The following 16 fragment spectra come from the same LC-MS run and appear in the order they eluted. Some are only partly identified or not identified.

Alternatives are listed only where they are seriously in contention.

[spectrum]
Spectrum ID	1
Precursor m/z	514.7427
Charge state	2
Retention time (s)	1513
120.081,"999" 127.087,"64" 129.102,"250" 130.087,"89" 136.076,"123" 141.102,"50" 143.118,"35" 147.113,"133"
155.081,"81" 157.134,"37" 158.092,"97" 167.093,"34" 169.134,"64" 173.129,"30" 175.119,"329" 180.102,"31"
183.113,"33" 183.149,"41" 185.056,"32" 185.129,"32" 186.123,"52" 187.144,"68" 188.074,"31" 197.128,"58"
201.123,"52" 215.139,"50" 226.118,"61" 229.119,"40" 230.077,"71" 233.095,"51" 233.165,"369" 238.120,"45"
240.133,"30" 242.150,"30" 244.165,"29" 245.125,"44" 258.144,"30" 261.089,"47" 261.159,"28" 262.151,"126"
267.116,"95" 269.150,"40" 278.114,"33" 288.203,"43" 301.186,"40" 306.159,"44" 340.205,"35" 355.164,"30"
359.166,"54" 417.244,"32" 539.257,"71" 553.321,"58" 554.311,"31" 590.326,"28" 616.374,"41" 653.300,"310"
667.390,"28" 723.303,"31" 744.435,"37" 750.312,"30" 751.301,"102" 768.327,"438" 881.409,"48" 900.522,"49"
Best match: FIN(deam)NYNSR
Confidence in the match: 99%
Alternative assignments: none
Calculated monoisotopic mass: 1027.4723 Da | Mass error: -1.4 ppm | Intensity explained: 59% | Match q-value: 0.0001 | Precursor neutral mass: 1027.471 Da
Fragment assignments: 120.081 is Imm-F; 768.327 is y6; 233.165 is a2; 175.119 is y1; 653.300 is b5; 262.151 is y2; 136.076 is Imm-Y; 751.301 is y6-NH3; 158.092 is y1-NH3; 230.077 is int. N(deam)N; 539.257 is y4; 201.123 is int. IN(deam)-CO; 881.409 is y7; 245.125 is y2-NH3; 229.119 is int. IN(deam); 278.114 is int. NY; 750.312 is b6-NH3; 261.159 is b2

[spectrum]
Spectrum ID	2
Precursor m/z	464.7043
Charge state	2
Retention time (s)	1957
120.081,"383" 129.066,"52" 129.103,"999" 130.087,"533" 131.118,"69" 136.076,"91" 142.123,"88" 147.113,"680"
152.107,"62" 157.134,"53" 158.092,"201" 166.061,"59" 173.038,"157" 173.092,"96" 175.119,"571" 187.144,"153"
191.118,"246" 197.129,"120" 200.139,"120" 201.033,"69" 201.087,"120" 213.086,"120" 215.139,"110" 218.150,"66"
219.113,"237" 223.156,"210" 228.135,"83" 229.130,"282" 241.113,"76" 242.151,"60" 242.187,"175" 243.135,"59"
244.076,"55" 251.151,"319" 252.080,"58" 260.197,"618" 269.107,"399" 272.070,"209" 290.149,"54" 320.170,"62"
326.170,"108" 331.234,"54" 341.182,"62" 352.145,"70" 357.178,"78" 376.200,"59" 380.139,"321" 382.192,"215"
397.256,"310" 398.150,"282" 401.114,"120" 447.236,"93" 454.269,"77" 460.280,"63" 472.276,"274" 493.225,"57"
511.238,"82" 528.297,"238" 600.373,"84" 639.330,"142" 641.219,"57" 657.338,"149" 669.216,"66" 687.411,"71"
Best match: C(pyrocam)GAEMHLK
Confidence in the match: 75%
Alternative assignments: another sequence or form, 25%
Precursor neutral mass: 927.394 Da
Fragment assignments: 129.103 is y1-H2O; 147.113 is y1; 260.197 is y2; 130.087 is y1-NH3; 380.139 is int. EMH-H2O; 397.256 is y3; 398.150 is int. EMH; 528.297 is y4; 382.192 is int. MHL; 272.070 is b3; 242.187 is y2-H2O; 173.038 is a2; 657.338 is y5; 639.330 is y5-H2O; 401.114 is b4; 201.033 is b2; 669.216 is b6; 320.170 is y5-H2O^2; 641.219 is a6; 244.076 is a3

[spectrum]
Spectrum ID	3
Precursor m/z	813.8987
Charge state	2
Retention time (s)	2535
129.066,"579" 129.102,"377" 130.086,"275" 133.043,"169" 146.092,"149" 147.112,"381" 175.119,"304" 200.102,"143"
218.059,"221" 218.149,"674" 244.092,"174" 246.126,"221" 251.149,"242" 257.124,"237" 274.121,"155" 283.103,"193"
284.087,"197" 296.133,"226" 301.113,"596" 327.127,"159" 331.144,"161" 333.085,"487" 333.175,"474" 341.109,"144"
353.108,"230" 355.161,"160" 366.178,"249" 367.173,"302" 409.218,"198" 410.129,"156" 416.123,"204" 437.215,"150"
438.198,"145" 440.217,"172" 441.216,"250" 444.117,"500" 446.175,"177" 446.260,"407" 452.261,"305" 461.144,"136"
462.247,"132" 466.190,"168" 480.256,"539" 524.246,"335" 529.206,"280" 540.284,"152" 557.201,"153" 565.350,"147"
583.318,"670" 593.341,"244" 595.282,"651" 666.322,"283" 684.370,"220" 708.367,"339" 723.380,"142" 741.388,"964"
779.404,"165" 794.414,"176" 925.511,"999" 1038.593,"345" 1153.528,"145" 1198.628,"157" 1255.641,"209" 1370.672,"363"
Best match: GAQN(deam)GC(cam)IIAGTHLDAK
Confidence in the match: 99%
Alternative assignments: none
Calculated monoisotopic mass: 1625.7832 Da | Mass error: -0.2 ppm | Intensity explained: 55% | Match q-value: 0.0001 | Precursor neutral mass: 1625.783 Da
Fragment assignments: 925.511 is y9; 741.388 is y7; 218.149 is y2; 583.318 is y5; 301.113 is int. QN(deam)G; 129.066 is b2; 333.085 is int. N(deam)GC(cam); 333.175 is y3; 446.260 is y4; 147.112 is y1; 129.102 is y1-H2O; 1370.672 is y13; 1038.593 is y10; 367.173 is int. AGTH; 130.086 is y1-NH3; 366.178 is int. HLD; 257.124 is b3; 296.133 is int. GTH; 684.370 is y6; 1255.641 is y12; 409.218 is int. GTHL; 794.414 is y8-H2O; 133.043 is Imm-C(cam); 331.144 is int. GC(cam)I; 1198.628 is y11; 437.215 is int. HLDA; 723.380 is y7-H2O; 461.144 is int. QN(deam)GC(cam)

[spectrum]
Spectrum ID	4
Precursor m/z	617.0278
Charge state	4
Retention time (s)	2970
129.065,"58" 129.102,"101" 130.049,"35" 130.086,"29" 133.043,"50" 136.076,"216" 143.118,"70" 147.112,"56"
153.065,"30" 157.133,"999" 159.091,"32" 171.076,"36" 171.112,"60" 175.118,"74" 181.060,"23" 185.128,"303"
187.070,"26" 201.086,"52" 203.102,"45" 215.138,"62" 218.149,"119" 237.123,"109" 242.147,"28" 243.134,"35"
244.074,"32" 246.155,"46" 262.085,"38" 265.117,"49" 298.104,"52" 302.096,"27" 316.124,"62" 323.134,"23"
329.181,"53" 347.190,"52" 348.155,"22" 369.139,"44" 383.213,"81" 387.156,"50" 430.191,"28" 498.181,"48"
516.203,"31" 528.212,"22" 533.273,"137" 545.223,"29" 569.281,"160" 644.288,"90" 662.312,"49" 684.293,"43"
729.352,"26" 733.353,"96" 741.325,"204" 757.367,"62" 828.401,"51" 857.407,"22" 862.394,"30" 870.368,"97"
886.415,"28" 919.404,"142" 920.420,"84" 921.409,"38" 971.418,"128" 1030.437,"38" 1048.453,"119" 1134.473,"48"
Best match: ALN(deam)GEKDVIEC(cam)TYTEGDGEHAR
Confidence in the match: 90%
Alternative assignments: none
Calculated monoisotopic mass: 2464.0812 Da | Mass error: +0.3 ppm | Intensity explained: 57% | Precursor neutral mass: 2464.082 Da
Fragment assignments: 157.133 is a2; 185.128 is b2; 136.076 is Imm-Y; 741.325 is y7; 569.281 is y5; 971.418 is y9; 237.123 is int. TY-CO; 870.368 is y8; 383.213 is y3; 175.118 is y1; 215.138 is int. IE-CO; 828.401 is b8; 133.043 is Imm-C(cam); 265.117 is int. TY; 1134.473 is y10; 246.155 is y2; 684.293 is y6; 262.085 is int. C(cam)T; 243.134 is int. IE; 244.074 is int. C(cam)T-H2O; 430.191 is int. N(deam)GEK; 302.096 is int. N(deam)GE; 187.070 is int. GE

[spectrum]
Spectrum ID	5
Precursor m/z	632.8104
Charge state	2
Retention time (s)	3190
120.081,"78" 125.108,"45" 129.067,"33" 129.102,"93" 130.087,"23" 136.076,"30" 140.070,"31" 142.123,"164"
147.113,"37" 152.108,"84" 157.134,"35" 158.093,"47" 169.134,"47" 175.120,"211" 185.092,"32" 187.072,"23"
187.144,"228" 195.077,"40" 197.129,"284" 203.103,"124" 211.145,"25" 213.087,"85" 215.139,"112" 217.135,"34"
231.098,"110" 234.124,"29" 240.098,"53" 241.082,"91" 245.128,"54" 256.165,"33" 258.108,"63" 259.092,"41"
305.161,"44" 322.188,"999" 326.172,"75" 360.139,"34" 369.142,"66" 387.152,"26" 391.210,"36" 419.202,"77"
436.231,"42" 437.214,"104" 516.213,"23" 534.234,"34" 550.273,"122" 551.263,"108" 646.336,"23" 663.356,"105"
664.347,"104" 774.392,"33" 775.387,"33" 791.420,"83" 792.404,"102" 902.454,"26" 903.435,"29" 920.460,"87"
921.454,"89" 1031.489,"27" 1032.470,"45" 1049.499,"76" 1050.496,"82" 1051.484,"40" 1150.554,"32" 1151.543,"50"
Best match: LTEEQLNN(deam)FR
Confidence in the match: 90%
Alternative assignments: LTEEQLN(deam)NFR, 5%
The doubt is over which residue is modified.
Calculated monoisotopic mass: 1263.6095 Da | Mass error: -2.6 ppm | Intensity explained: 67% | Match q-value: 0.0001 | Precursor neutral mass: 1263.606 Da
Fragment assignments, assuming the first: 322.188 is y2; 197.129 is b2-H2O; 187.144 is a2; 175.120 is y1; 203.103 is int. TE-CO; 215.139 is b2; 231.098 is int. TE; 551.263 is y4; 437.214 is y3; 664.347 is y5; 792.404 is y6; 241.082 is int. EE-H2O; 921.454 is y7; 213.087 is int. TE-H2O; 1050.496 is y8; 120.081 is Imm-F; 326.172 is b3-H2O; 369.142 is int. EEQ-H2O; 258.108 is int. EQ; 240.098 is int. EQ-H2O; 1151.543 is y9; 158.093 is y1-NH3; 1032.470 is y8-H2O; 305.161 is y2-NH3; 259.092 is int. EE; 534.234 is y4-NH3; 775.387 is y6-NH3; 903.435 is y7-H2O; 387.152 is int. EEQ

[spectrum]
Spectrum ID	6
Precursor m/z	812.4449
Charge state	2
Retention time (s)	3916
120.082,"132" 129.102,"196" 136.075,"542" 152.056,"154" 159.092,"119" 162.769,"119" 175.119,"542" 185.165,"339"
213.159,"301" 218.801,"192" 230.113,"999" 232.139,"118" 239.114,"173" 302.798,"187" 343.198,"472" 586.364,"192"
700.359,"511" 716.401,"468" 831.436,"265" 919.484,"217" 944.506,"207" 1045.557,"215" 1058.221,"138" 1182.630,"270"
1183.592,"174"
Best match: TQLVHTLN(deam)GSGLAVGR
Confidence in the match: 99%
Alternative assignments: none
Calculated monoisotopic mass: 1622.8740 Da | Mass error: +0.8 ppm | Intensity explained: 60% | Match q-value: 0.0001 | Precursor neutral mass: 1622.875 Da
Fragment assignments: 230.113 is b2; 175.119 is y1; 343.198 is b3; 716.401 is y8; 185.165 is int. LV-CO; 213.159 is int. LV; 1182.630 is y12; 831.436 is y9; 1045.557 is y11; 944.506 is y10; 239.114 is int. HT; 232.139 is y2

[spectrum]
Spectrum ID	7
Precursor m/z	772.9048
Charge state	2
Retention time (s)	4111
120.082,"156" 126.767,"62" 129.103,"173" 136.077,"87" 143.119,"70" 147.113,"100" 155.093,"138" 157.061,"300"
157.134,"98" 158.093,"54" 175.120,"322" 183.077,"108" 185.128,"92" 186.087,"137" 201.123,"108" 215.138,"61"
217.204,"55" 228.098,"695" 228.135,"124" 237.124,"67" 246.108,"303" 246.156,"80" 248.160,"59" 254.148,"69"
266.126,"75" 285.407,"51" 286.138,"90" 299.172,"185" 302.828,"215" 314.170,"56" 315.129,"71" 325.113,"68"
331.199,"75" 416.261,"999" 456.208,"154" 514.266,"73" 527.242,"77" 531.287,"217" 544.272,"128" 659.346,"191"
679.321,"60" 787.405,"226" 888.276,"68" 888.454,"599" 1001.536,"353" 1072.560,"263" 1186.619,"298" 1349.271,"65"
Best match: SSALNALTQQN(deam)GLAR
Confidence in the match: 99%
Alternative assignments: none
Calculated monoisotopic mass: 1543.7954 Da | Mass error: -0.3 ppm | Intensity explained: 72% | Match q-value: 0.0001 | Precursor neutral mass: 1543.795 Da
Fragment assignments: 416.261 is y4; 228.098 is b3-H2O; 888.454 is y8; 1001.536 is y9; 175.120 is y1; 246.108 is b3; 157.061 is b2-H2O; 1186.619 is y11; 787.405 is y7; 531.287 is y5; 659.346 is y6; 299.172 is int. ALN; 456.208 is b5-NH3; 186.087 is int. NA; 544.272 is b6; 228.135 is int. LN; 157.134 is int. AL-CO; 185.128 is int. AL; 286.138 is int. N(deam)GL; 246.156 is y2; 527.242 is b6-NH3; 514.266 is y5-NH3; 215.138 is int. LT; 158.093 is y1-NH3

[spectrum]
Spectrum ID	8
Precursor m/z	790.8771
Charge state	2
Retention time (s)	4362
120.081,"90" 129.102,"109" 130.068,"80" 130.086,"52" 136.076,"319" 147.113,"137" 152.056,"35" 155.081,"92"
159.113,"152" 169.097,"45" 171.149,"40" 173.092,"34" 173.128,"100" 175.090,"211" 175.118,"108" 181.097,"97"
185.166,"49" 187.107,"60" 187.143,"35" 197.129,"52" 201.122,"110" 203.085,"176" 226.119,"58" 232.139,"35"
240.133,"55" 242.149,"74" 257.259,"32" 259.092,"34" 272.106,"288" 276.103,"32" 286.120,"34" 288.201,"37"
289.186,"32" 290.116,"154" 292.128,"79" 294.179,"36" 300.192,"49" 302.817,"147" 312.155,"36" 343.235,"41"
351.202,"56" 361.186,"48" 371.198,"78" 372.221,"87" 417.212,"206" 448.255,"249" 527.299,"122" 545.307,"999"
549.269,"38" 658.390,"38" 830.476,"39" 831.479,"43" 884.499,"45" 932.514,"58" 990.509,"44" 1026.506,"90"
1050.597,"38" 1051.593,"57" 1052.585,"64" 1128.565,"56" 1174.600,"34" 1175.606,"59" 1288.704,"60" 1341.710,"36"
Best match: MASVSN(deam)GM(ox)QLPPGFK
Confidence in the match: 90%
Alternative assignments: none
Calculated monoisotopic mass: 1579.7375 Da | Mass error: +1.4 ppm | Intensity explained: 52% | Precursor neutral mass: 1579.740 Da
Fragment assignments: 545.307 is y5; 272.106 is b3-H2O; 448.255 is y4; 175.090 is a2; 203.085 is b2; 290.116 is b3; 159.113 is int. SV-CO; 147.113 is y1; 129.102 is y1-H2O; 155.081 is int. PG; 120.081 is Imm-F; 242.149 is int. QL; 187.107 is int. SV; 351.202 is y3; 1128.565 is y11-CH4SO; 130.086 is y1-NH3; 169.097 is int. SV-H2O; 990.509 is y9; 658.390 is y6; 294.179 is y2; 276.103 is int. M(ox)Q

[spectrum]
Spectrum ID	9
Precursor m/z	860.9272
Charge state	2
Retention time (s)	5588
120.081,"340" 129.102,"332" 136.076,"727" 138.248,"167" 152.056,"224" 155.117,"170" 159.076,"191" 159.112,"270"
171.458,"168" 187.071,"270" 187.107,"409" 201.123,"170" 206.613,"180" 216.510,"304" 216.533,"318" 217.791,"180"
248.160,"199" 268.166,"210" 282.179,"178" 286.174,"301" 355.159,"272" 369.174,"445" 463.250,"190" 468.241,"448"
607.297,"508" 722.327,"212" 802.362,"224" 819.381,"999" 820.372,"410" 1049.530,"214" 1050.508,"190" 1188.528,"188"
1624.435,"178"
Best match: ADISVVVSMPN(deam)GSTNTK
Confidence in the match: 55%
Alternative assignments: another sequence or form, 45%
Precursor neutral mass: 1719.840 Da
Fragment assignments: 819.381 is y8; 607.297 is y6; 468.241 is b5-H2O; 369.174 is b4-H2O; 129.102 is y1-H2O; 286.174 is int. SVV; 187.071 is b2; 802.362 is y8-NH3; 722.327 is y7; 268.166 is int. SVV-H2O; 248.160 is y2; 159.076 is a2; 463.250 is y4

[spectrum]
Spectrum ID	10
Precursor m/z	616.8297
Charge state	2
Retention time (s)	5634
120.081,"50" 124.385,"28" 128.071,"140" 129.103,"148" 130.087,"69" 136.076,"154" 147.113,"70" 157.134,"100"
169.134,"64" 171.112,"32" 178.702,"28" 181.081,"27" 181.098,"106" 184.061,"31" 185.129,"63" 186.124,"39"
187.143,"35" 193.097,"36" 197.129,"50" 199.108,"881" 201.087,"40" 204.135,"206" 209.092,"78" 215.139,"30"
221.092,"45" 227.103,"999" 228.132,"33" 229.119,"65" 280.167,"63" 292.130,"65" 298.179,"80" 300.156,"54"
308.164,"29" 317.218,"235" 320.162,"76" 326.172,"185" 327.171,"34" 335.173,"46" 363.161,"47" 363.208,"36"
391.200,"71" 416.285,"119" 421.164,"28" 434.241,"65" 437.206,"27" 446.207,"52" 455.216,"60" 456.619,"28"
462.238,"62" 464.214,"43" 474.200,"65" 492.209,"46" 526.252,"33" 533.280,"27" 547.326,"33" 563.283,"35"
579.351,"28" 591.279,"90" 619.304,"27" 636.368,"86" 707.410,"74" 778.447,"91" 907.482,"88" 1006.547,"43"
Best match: (+26)-EAVEAAGYVLGK
Confidence in the match: 85%
Alternative assignments: another sequence or form, 15%
Calculated monoisotopic mass: 1231.6449 Da | Mass error: -0.0 ppm | Intensity explained: 75% | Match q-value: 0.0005 | Precursor neutral mass: 1231.645 Da
Fragment assignments: 227.103 is b2; 199.108 is a2; 317.218 is y3; 204.135 is y2; 326.172 is b3; 136.076 is Imm-Y; 129.103 is y1-H2O; 128.071 is a1; 416.285 is y4; 778.447 is y8; 907.482 is y9; 636.368 is y6; 298.179 is a3; 209.092 is b2-H2O; 320.162 is int. GYV; 707.410 is y7; 391.200 is int. AGYV; 147.113 is y1; 130.087 is y1-NH3; 292.130 is int. AGY; 229.119 is int. VE; 455.216 is b4; 300.156 is int. AVE; 221.092 is int. GY; 1006.547 is y10; 201.087 is int. EA; 186.124 is y2-H2O; 193.097 is int. GY-CO; 526.252 is b5; 171.112 is int. AV; 308.164 is b3-H2O; 579.351 is y5; 437.206 is b4-H2O

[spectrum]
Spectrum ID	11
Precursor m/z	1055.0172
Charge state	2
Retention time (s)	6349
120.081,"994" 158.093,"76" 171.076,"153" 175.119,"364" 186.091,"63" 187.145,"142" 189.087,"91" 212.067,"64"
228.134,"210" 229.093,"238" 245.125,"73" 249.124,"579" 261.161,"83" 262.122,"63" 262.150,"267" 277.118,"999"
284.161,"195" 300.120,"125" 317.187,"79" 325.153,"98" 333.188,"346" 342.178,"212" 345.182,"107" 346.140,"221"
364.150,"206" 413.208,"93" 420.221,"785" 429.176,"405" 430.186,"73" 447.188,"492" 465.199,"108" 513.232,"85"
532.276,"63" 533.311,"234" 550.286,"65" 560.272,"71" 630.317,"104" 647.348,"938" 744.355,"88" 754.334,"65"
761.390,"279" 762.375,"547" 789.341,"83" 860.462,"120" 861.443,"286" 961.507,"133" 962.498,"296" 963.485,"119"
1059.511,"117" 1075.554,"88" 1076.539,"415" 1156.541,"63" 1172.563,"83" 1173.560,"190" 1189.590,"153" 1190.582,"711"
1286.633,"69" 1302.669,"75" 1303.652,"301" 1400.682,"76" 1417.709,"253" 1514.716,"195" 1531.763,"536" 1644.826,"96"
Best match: FESTINNLNNTVN(deam)NLSASR
Confidence in the match: 90%
Alternative assignments: FESTINNLNN(deam)TVNNLSASR, 5%
The doubt is over which residue is modified.
Calculated monoisotopic mass: 2108.0134 Da | Mass error: +3.0 ppm | Intensity explained: 81% | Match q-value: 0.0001 | Precursor neutral mass: 2108.020 Da
Fragment assignments, assuming the first: 277.118 is b2; 120.081 is Imm-F; 647.348 is y6; 420.221 is y4; 1190.582 is y11; 249.124 is a2; 762.375 is y7; 1531.763 is y14; 447.188 is b4-H2O; 1076.539 is y10; 175.119 is y1; 333.188 is y3; 1303.652 is y12; 962.498 is y9; 861.443 is y8; 262.150 is y2; 1417.709 is y13; 229.093 is int. NN; 533.311 is y5; 346.140 is b3-H2O; 342.178 is int. INN; 228.134 is int. IN; 364.150 is b3; 1514.716 is y14-NH3; 1173.560 is y11-NH3; 171.076 is int. ST-H2O; 1059.511 is y10-NH3; 465.199 is b4; 630.317 is y6-NH3; 1644.826 is y15; 189.087 is int. ST; 744.355 is y7-H2O; 789.341 is b7-NH3; 1172.563 is y11-H2O; 158.093 is y1-NH3; 1400.682 is y13-NH3; 245.125 is y2-NH3; 560.272 is b5-H2O; 1286.633 is y12-NH3

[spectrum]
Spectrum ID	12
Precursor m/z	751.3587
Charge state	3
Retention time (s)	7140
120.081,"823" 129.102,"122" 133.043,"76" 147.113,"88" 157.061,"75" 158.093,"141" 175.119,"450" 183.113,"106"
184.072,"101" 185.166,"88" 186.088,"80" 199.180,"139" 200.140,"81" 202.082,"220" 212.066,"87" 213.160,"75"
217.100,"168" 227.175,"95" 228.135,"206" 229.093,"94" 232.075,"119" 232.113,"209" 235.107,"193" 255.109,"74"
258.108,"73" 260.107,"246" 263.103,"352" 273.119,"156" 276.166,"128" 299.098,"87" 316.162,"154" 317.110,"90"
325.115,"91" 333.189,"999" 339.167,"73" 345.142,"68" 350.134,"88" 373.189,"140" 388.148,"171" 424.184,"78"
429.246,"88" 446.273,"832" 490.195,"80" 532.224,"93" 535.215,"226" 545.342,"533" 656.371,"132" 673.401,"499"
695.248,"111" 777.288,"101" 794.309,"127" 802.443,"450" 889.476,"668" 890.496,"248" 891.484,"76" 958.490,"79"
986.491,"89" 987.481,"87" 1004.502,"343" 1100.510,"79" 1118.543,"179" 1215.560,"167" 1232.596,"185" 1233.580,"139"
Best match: FDSNAC(cam)VLLNNN(deam)SEQVIGTR
Confidence in the match: 98%
Alternative assignments: none
Calculated monoisotopic mass: 2251.0539 Da | Mass error: +0.2 ppm | Intensity explained: 87% | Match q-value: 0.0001 | Precursor neutral mass: 2251.054 Da
Fragment assignments: 333.189 is y3; 446.273 is y4; 120.081 is Imm-F; 889.476 is y8; 545.342 is y5; 673.401 is y6; 175.119 is y1; 802.443 is y7; 263.103 is b2; 1004.502 is y9; 260.107 is int. C(cam)V; 535.215 is b5; 202.082 is int. SN; 232.113 is int. C(cam)V-CO; 228.135 is int. LN; 235.107 is a2; 1232.596 is y11; 1118.543 is y10; 388.148 is int. DSNA; 1215.560 is y11-NH3; 273.119 is int. SNA; 316.162 is y3-NH3; 158.093 is y1-NH3; 373.189 is int. C(cam)VL; 199.180 is int. LL-CO; 656.371 is y6-NH3; 276.166 is y2; 794.309 is b7; 232.075 is int. AC(cam); 695.248 is b6; 777.288 is b7-NH3; 184.072 is int. SN-H2O; 227.175 is int. LL; 229.093 is int. NN; 317.110 is int. DSN; 986.491 is y9-H2O; 185.166 is int. VL-CO; 429.246 is y4-NH3; 350.134 is b3; 987.481 is y9-NH3; 299.098 is int. DSN-H2O; 200.140 is int. LN-CO; 186.088 is int. NA; 133.043 is Imm-C(cam); 213.160 is int. VL; 255.109 is int. SNA-H2O; 258.108 is int. EQ; 345.142 is int. SEQ

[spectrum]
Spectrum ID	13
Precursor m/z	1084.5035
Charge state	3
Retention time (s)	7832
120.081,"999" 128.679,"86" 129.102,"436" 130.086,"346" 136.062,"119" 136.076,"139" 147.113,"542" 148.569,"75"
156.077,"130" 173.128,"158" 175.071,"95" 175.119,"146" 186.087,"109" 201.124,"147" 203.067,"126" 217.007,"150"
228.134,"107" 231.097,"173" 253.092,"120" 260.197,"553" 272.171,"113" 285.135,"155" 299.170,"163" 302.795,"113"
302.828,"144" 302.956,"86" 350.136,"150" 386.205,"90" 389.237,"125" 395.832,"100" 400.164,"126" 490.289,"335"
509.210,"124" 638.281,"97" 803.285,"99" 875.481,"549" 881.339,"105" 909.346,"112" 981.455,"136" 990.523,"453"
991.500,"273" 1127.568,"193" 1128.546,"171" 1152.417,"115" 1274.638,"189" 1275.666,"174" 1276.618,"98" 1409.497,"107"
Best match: SDFSGYDHNEQQGTINAIFHN(deam)GQTVTELK
Confidence in the match: 90%
Alternative assignments: none
Calculated monoisotopic mass: 3250.4803 Da | Mass error: +2.6 ppm | Intensity explained: 74% | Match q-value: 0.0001 | Precursor neutral mass: 3250.489 Da
Fragment assignments: 120.081 is Imm-F; 260.197 is y2; 875.481 is y8; 147.113 is y1; 990.523 is y9; 129.102 is y1-H2O; 130.086 is y1-NH3; 490.289 is y4; 1127.568 is y10; 1274.638 is y11; 231.097 is int. TE; 299.170 is int. INA; 173.128 is int. TV-CO; 285.135 is int. FH; 350.136 is b3; 201.124 is int. TV; 136.076 is Imm-Y; 400.164 is int. FHN(deam); 203.067 is b2; 389.237 is y3; 509.210 is int. HNEQ; 253.092 is int. DH; 1152.417 is b10; 909.346 is b8; 186.087 is int. QG; 228.134 is int. IN; 881.339 is a8; 175.071 is a2; 386.205 is int. GTIN

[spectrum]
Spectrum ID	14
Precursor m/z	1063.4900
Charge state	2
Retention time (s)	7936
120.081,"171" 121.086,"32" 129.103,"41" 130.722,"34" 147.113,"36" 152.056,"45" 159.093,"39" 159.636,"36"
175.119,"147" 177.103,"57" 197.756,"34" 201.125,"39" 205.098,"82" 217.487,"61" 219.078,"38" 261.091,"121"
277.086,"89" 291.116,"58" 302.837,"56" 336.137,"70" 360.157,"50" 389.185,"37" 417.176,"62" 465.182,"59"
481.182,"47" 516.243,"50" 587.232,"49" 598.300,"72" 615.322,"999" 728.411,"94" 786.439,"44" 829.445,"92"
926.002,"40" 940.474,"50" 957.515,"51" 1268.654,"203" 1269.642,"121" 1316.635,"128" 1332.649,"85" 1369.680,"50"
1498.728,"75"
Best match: GFMEVETPM(ox)MQTIPGGASAR
Confidence in the match: 50%
Alternative assignments: GFMEVETPMM(ox)QTIPGGASAR, 40%
The doubt is over which residue is modified.
Precursor neutral mass: 2124.965 Da
Fragment assignments, assuming the first: 615.322 is y7; 1268.654 is y13-CH4SO; 120.081 is Imm-F; 175.119 is y1; 261.091 is int. ME; 728.411 is y8; 829.445 is y9; 1332.649 is y13; 205.098 is b2; 1498.728 is y15-CH4SO; 598.300 is y7-NH3; 336.137 is b3; 465.182 is b4; 177.103 is a2; 957.515 is y10; 360.157 is int. MEV; 940.474 is y10-NH3; 121.086 is Imm-F M+1

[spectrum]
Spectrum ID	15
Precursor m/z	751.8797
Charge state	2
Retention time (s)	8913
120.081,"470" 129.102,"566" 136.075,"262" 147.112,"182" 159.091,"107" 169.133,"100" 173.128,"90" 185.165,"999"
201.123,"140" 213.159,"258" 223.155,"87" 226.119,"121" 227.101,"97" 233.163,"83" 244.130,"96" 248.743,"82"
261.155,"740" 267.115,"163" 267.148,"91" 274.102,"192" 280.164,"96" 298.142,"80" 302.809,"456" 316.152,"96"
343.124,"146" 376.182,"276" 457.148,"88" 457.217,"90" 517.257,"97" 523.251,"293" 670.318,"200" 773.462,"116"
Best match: VLSDASFIFFN(deam)NK
Confidence in the match: 95%
Alternative assignments: none
Calculated monoisotopic mass: 1501.7453 Da | Mass error: -0.3 ppm | Intensity explained: 66% | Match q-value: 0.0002 | Precursor neutral mass: 1501.745 Da
Fragment assignments: 185.165 is a2; 261.155 is y2; 129.102 is y1-H2O; 120.081 is Imm-F; 523.251 is y4; 376.182 is y3; 213.159 is b2; 670.318 is y5; 274.102 is int. SDA; 147.112 is y1; 201.123 is int. LS; 316.152 is int. LSD; 244.130 is y2-NH3; 173.128 is int. LS-CO

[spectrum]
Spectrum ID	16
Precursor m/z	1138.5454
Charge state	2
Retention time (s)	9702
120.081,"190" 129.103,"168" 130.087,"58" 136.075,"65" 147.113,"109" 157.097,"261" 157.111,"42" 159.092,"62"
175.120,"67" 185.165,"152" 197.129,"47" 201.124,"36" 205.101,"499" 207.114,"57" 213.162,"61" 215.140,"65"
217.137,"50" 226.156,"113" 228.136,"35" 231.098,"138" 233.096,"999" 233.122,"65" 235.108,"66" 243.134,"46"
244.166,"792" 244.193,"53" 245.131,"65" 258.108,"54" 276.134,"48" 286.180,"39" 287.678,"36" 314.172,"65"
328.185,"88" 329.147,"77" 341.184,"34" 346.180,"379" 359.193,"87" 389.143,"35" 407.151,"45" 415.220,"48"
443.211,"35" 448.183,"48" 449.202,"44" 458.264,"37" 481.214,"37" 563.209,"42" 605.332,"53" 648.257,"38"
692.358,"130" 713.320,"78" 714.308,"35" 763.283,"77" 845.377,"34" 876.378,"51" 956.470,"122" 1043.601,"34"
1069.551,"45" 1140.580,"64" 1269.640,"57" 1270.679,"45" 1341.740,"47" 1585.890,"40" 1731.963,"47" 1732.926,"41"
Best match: TMLVDN(deam)GFQEAITYSFVDPK
Confidence in the match: 80%
Alternative assignments: TMLVDNGFQ(deam)EAITYSFVDPK, 5%; another sequence or form, 15%
Precursor neutral mass: 2275.076 Da
Fragment assignments, assuming the first: 233.096 is b2; 244.166 is y2; 205.101 is a2; 346.180 is b3; 120.081 is Imm-F; 129.103 is y1-H2O; 185.165 is int. LV-CO; 692.358 is y6; 956.470 is y8; 226.156 is y2-H2O; 147.113 is y1; 328.185 is int. LVD; 359.193 is y3; 329.147 is int. QEA; 235.108 is int. SF; 245.131 is int. ML; 215.140 is int. IT; 136.075 is Imm-Y; 314.172 is int. EAI; 1140.580 is y10; 213.162 is int. LV; 130.087 is y1-NH3; 1269.640 is y11; 207.114 is int. SF-CO; 258.108 is int. QE; 605.332 is y5; 217.137 is int. ML-CO; 276.134 is int. FQ; 415.220 is int. EAIT; 448.183 is int. N(deam)GFQ; 197.129 is int. IT-H2O; 1069.551 is y9; 449.202 is int. SFVD; 458.264 is y4; 714.308 is b7-H2O; 443.211 is int. LVDN(deam); 341.184 is y3-H2O

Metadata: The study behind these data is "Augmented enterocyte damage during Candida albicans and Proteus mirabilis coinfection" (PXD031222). Organisms in this study: Candida albicans and Proteus mirabilis HI4320. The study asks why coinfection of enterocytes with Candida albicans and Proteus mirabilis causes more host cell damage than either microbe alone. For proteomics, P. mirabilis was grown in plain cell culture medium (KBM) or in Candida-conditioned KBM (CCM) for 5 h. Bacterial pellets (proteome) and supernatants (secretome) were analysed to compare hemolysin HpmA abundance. The sample was digested using trypsin. Measurements were performed with Q Exactive HF as the instrument.